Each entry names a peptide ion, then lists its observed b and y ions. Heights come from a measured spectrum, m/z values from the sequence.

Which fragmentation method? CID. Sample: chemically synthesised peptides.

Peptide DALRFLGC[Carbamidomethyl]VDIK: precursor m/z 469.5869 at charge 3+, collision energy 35
147.113 11 y1
187.071 10 b2
188.116 1 y3^2+
260.197 22 y2
300.155 8 b3
302.166 14 b5^2+
317.665 5 y5^2+
346.176 51 y6^2+
358.708 20 b6^2+
375.224 9 y3
387.219 11 b7^2+
456.257 23 b4
467.234 1 b8^2+
474.292 6 y4
476.252 1 y8^2+
516.768 10 b9^2+
554.303 25 y9^2+
574.282 13 b10^2+
603.325 7 b5
610.845 100 y10^2+
630.824 7 b11^2+
634.323 10 y5
646.363 7 y11^2+
691.344 32 y6
716.409 5 b6
773.430 4 b7
804.428 1 y7
933.461 1 b8
951.497 1 y8
1032.530 1 b9
1147.556 1 b10

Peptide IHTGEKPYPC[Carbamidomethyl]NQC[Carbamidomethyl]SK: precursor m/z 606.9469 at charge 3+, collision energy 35
176.603 1 b3^2+
205.113 1 b4^2+
234.145 5 y2
251.150 25 b2
261.621 1 y4^2+
269.635 1 b5^2+
318.642 1 y5^2+
352.198 3 b3
382.208 1 b7^2+
394.175 1 y3
398.657 1 y6^2+
409.219 1 b4
447.184 9 y7^2+
463.740 2 b8^2+
512.267 1 b9^2+
522.234 1 y4
528.716 1 y8^2+
538.262 1 b5
577.242 4 y9^2+
636.277 2 y5
641.289 4 y10^2+
649.303 1 b11^2+
666.357 1 b6
705.811 1 y11^2+
713.333 1 b12^2+
734.321 28 y12^2+
763.410 1 b7
784.845 100 y13^2+
793.348 1 b13^2+
796.308 2 y6
836.864 2 b14^2+
853.375 1 y14^2+
893.360 11 y7
926.473 2 b8
1056.424 1 y8
1153.476 4 y9
1183.556 1 b10
1281.571 1 y10

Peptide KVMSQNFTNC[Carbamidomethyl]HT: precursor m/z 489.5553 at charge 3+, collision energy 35
180.109 1 b3^2+
209.081 1 y3^2+
223.625 1 b4^2+
228.171 3 b2
257.124 4 y2
266.103 5 y4^2+
287.655 3 b5^2+
316.626 16 y5^2+
344.676 9 b6^2+
359.211 17 b3
390.161 10 y6^2+
417.155 13 y3
418.210 57 b7^2+
446.243 16 b4
447.182 17 y7^2+
468.734 37 b8^2+
511.211 2 y8^2+
525.755 5 b9^2+
531.198 49 y4
554.727 13 y9^2+
574.302 14 b5
605.771 4 b10^2+
620.248 6 y10^2+
632.246 100 y5
669.782 6 y11^2+
674.300 47 b11^2+
688.345 27 b6
779.314 10 y6
835.413 7 b7
893.357 3 y7
936.461 1 b8
1021.416 1 y8
1050.504 1 b9

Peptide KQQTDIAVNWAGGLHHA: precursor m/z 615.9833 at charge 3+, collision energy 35
193.113 1 b3^2+
227.114 4 y2
239.132 3 y4^2+
257.161 1 b2
267.643 2 y5^2+
296.154 4 y6^2+
301.151 5 b5^2+
331.672 7 y7^2+
357.693 3 b6^2+
364.173 10 y3
385.219 14 b3
393.211 5 b7^2+
424.712 6 y8^2+
442.745 6 b8^2+
477.257 7 y4
481.733 17 y9^2+
486.267 7 b4
499.767 8 b9^2+
531.267 15 y10^2+
534.278 19 y5
566.786 11 y11^2+
591.300 100 y6
601.294 10 b5
623.328 3 y12^2+
628.325 6 b11^2+
662.337 63 y7
685.347 6 b13^2+
714.378 13 b6
731.365 9 y14^2+
741.889 12 b14^2+
785.415 38 b7
795.395 6 y15^2+
810.418 14 b15^2+
848.416 23 y8
859.424 38 y16^2+
878.948 60 b16^2+
884.484 22 b8
962.459 19 y9
998.527 26 b9
1061.528 2 y10
1132.565 2 y11
1184.606 2 b10
1245.649 1 y12
1255.643 1 b11

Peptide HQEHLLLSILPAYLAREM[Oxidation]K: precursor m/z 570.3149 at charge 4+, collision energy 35
198.087 1 b3^2+
212.099 1 y3^2+
253.470 1 b6^3+
266.617 9 b4^2+
294.148 5 y2
309.497 5 y7^3+
320.175 1 b8^3+
323.159 47 b5^2+
333.176 1 y8^3+
365.527 17 y9^3+
379.701 55 b6^2+
382.210 1 y6^2+
395.167 2 b3
395.564 2 b10^3+
403.222 1 y10^3+
423.191 4 y3
436.243 20 b7^2+
440.916 1 y11^3+
451.594 1 b12^3+
463.742 2 y7^2+
469.927 1 y12^3+
479.759 15 b8^2+
499.260 1 y8^2+
505.949 1 b13^3+
507.622 2 y13^3+
532.226 30 b4
536.301 6 b9^2+
543.643 1 b14^3+
545.316 1 y14^3+
547.787 27 y9^2+
579.292 2 y4
583.011 1 y15^3+
592.843 13 b10^2+
604.329 27 y10^2+
619.356 2 b16^3+
641.369 2 b11^2+
645.310 19 b5
650.329 4 y5
660.871 23 y11^2+
662.370 8 b17^3+
676.888 7 b12^2+
704.387 82 y12^2+
758.394 12 b6
758.420 12 b13^2+
760.929 100 y13^2+
763.413 6 y6
814.962 1 b14^2+
817.471 35 y14^2+
850.480 1 b15^2+
871.478 2 b7
874.013 1 y15^2+
926.476 1 y7
928.531 2 b16^2+
942.542 1 y16^2+
958.510 1 b8
997.514 1 y8
1071.595 1 b9
1094.566 5 y9
1184.679 1 b10
1207.650 1 y10
1320.734 1 y11

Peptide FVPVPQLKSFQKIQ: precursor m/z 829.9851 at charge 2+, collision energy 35
247.144 1 b2
260.160 1 y2
344.197 2 b3
388.255 2 y3
439.758 1 y7^2+
443.265 2 b4
455.281 1 b8^2+
496.300 1 y8^2+
516.314 1 y4
540.318 1 b5
560.330 1 y9^2+
572.332 1 b10^2+
608.856 50 y10^2+
636.361 1 b11^2+
663.382 3 y5
668.377 1 b6
700.408 3 b12^2+
706.917 100 y12^2+
750.414 5 y6
756.951 19 b13^2+
781.461 1 b7
878.509 3 y7
909.556 1 b8
991.594 2 y8
996.588 1 b9
1119.652 1 y9
1143.656 1 b10
1216.705 28 y10
1271.715 3 b11
1315.773 1 y11
1399.810 3 b12
1412.826 6 y12
1511.894 1 y13
1512.894 1 b13

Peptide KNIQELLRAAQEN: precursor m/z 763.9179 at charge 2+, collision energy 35
243.145 2 b2
262.103 2 y2
356.229 6 b3
390.162 4 y3
401.214 1 y7^2+
420.253 1 b7^2+
461.199 3 y4
484.288 3 b4
498.303 2 b8^2+
522.278 1 y9^2+
532.236 4 y5
533.822 3 b9^2+
569.341 8 b10^2+
586.307 1 y10^2+
613.330 6 b5
633.370 24 b11^2+
642.849 3 y11^2+
688.337 33 y6
697.891 100 b12^2+
726.414 7 b6
801.421 20 y7
839.499 13 b7
914.505 19 y8
995.600 22 b8
1043.548 18 y9
1066.637 12 b9
1137.674 34 b10
1171.607 15 y10
1265.732 7 b11
1284.691 16 y11
1394.775 1 b12
1398.734 18 y12

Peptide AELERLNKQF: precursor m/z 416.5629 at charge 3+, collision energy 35
166.086 1 y1
201.087 11 b2
294.145 1 y2
300.161 1 b5^2+
314.171 1 b3
325.187 1 y5^2+
356.703 1 b6^2+
403.238 1 y6^2+
422.240 1 y3
443.214 1 b4
467.759 7 y7^2+
477.772 1 b8^2+
524.301 100 y8^2+
536.283 1 y4
541.801 3 b9^2+
588.822 4 y9^2+
599.315 1 b5
649.367 1 y5
712.399 1 b6
805.468 1 y6
826.442 1 b7
954.537 1 b8

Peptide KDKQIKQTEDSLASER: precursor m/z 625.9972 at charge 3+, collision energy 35
175.119 1 y1
196.100 1 y3^2+
231.619 1 y4^2+
244.129 11 b2
288.161 1 y5^2+
304.162 3 y2
307.187 1 b5^2+
331.677 1 y6^2+
371.235 8 b6^2+
372.224 11 b3
389.190 1 y7^2+
391.194 27 y3
453.712 1 y8^2+
462.231 83 y4
485.788 18 b8^2+
500.283 5 b4
504.236 1 y9^2+
568.265 8 y10^2+
575.315 39 y5
607.822 17 b10^2+
613.367 20 b5
662.347 100 y6
688.854 11 y12^2+
707.880 35 b12^2+
741.462 34 b6
743.399 39 b13^2+
752.884 12 y13^2+
777.374 91 y7
786.915 4 b14^2+
816.931 66 y14^2+
851.436 29 b15^2+
869.520 5 b7
874.445 85 y15^2+
906.416 40 y8
970.568 2 b8
1007.464 52 y9
1099.611 2 b9
1135.523 16 y10
1214.638 1 b10
1263.618 4 y11
1301.670 1 b11
1376.702 2 y12
1414.754 1 b12
1485.791 1 b13
1504.760 1 y13

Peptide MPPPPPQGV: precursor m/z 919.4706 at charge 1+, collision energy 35
303.166 1 y3
326.153 1 b3
400.219 2 y4
423.206 1 b4
497.272 22 y5
520.259 1 b5
594.325 8 y6
617.312 1 b6
691.377 100 y7
745.370 1 b7
788.430 3 y8
802.392 1 b8

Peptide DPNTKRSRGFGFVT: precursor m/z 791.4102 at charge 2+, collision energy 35
327.130 1 b3
366.202 1 y3
392.211 1 y7^2+
400.206 1 b7^2+
423.224 1 y4
428.178 1 b4
435.727 1 y8^2+
478.257 1 b8^2+
506.768 1 b9^2+
556.273 1 b5
570.292 1 y5
577.825 1 y10^2+
580.302 1 b10^2+
608.813 1 b11^2+
627.314 1 y6
628.349 1 y11^2+
682.347 1 b12^2+
685.370 1 y12^2+
712.374 1 b6
733.897 100 y13^2+
783.415 2 y7
799.406 1 b7
870.447 1 y8
955.507 1 b8
1012.528 1 b9
1026.548 1 y9
1154.643 1 y10
1159.597 1 b10
1216.618 1 b11
1255.691 1 y11
1363.687 1 b12

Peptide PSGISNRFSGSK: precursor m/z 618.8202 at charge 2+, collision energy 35
185.092 4 b2
234.145 5 y2
242.114 15 b3
291.166 11 y3
341.188 1 y6^2+
355.198 12 b4
378.198 13 y4
398.209 1 y7^2+
430.225 1 b8^2+
441.725 8 y8^2+
442.230 8 b5
473.741 3 b9^2+
498.267 5 y9^2+
502.251 3 b10^2+
525.267 14 y5
526.778 81 y10^2+
545.767 14 b11^2+
556.273 3 b6
570.294 100 y11^2+
681.368 8 y6
712.374 16 b7
795.411 19 y7
859.442 16 b8
882.443 92 y8
946.474 18 b9
995.527 8 y9
1003.496 19 b10
1052.548 27 y10
1090.528 22 b11
1139.580 20 y11

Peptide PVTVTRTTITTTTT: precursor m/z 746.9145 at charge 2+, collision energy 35
221.113 1 y2
298.176 3 b3
322.161 5 y3
378.224 1 b7^2+
397.245 2 b4
423.209 4 y4
428.748 1 b8^2+
485.290 2 b9^2+
498.272 2 y9^2+
498.292 2 b5
524.256 28 y5
535.814 6 b10^2+
548.796 1 y10^2+
586.338 5 b11^2+
598.330 1 y11^2+
636.862 20 b12^2+
637.340 20 y6
654.393 7 b6
687.385 17 b13^2+
698.388 1 y13^2+
738.388 4 y7
755.441 6 b7
839.436 3 y8
856.489 18 b8
969.573 100 b9
995.537 3 y9
1070.620 33 b10
1096.584 7 y10
1171.668 23 b11
1195.653 3 y11
1272.716 14 b12
1296.701 10 y12
1373.763 1 b13
1395.769 1 y13

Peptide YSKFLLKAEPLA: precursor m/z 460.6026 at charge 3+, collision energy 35
203.139 1 y2
300.192 5 y3
320.179 1 b5^2+
371.229 1 y7^2+
376.721 2 b6^2+
379.198 1 b3
427.771 1 y8^2+
429.234 1 y4
440.768 2 b7^2+
476.287 2 b8^2+
500.271 1 y5
526.266 1 b4
540.808 18 b9^2+
565.353 1 y10^2+
589.334 100 b10^2+
608.869 1 y11^2+
628.366 1 y6
639.350 1 b5
741.451 1 y7
752.434 3 b6
951.566 1 b8
1080.609 1 b9